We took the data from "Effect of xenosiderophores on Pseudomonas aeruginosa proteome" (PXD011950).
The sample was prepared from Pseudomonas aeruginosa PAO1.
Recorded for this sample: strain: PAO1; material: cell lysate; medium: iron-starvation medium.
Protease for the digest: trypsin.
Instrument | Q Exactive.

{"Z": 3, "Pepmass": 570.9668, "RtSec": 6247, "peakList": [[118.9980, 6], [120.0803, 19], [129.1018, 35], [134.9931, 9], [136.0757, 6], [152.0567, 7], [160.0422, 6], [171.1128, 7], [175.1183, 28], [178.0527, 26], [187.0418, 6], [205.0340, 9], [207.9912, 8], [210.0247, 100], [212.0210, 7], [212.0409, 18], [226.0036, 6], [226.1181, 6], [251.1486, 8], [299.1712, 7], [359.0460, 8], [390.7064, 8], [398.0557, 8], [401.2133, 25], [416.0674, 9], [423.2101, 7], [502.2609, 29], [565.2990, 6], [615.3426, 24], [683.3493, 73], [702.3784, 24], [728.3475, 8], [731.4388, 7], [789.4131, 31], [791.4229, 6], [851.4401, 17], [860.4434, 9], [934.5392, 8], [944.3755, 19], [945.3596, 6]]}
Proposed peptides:
* HLLFDGPAASSLTPER 99%
Modified residues: none; Calculated mass: 1709.8737 Da; Mass error: +2.9 ppm; Matched intensity: 47%; Protein match: Probable ATP-binding component of ABC transporter (PA2408, Q9I173); Protein positions: 219-234; Residues whose order the peaks leave open: H1-L2, L3-G6, P14-E15
Explained peaks:
  120.08 F immonium
  175.12 y(1)
  226.12 int(GPA)
  251.15 b(2)
  299.17 y(5)-H2O^2
  390.71 b(7)^2
  401.21 y(3)
  502.26 y(4)
  615.34 y(5)
  683.35 b(6)
  702.38 y(6)
  789.41 y(7)
  851.44 b(8)
  860.44 y(8)